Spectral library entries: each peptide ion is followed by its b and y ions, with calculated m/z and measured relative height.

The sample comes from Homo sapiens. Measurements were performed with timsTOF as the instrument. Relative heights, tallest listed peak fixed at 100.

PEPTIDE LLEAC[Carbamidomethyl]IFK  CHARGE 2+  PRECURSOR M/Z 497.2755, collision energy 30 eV
294.181; 100% [y2+]
567.296; 44% [y4+]
638.333; 72% [y5+]
767.376; 35% [y6+]
847.438; 18% [b7+]
880.460; 42% [y7+]

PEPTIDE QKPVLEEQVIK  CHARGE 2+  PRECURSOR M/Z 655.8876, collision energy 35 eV
260.197; 36% [y2+]
359.265; 100% [y3+]
616.366; 20% [y5+]
745.409; 51% [y6+]
858.493; 60% [y7+]
952.510; 16% [b8+]
957.562; 20% [y8+]
1054.614; 68% [y9+]

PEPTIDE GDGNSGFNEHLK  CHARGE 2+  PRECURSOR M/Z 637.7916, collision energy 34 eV
260.197; 65% [y2+]
344.120; 55% [b4+]
397.256; 79% [y3+]
431.152; 72% [b5+]
526.298; 90% [y4+]
640.341; 83% [y5+]
787.410; 70% [y6+]
844.431; 100% [y7+]
931.463; 85% [y8+]
1015.386; 11% [b10+]
1045.506; 84% [y9+]
1102.528; 24% [y10+]
1128.470; 61% [b11+]

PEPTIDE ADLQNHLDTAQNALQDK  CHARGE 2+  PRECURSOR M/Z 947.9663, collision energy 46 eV
300.155; 37% [b3+]
503.282; 65% [y4+]
542.257; 100% [b5+]
574.320; 22% [y5+]
688.362; 45% [y6+]
792.400; 28% [b7+]
887.458; 61% [y8+]
907.427; 14% [b8+]
988.506; 14% [y9+]
1008.474; 37% [b9+]
1207.570; 32% [b11+]
1353.676; 21% [y12+]
1392.650; 15% [b13+]

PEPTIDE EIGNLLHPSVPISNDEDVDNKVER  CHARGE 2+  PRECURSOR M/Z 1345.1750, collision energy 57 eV
304.162; 31% [y2+]
531.325; 100% [y4+]
640.366; 19% [b6+]
777.425; 75% [b7+]
859.463; 60% [y7+]
874.478; 60% [b8+]
961.510; 55% [b9+]
974.490; 53% [y8+]
1060.579; 18% [b10+]
1103.533; 64% [y9+]
1419.635; 56% [y12+]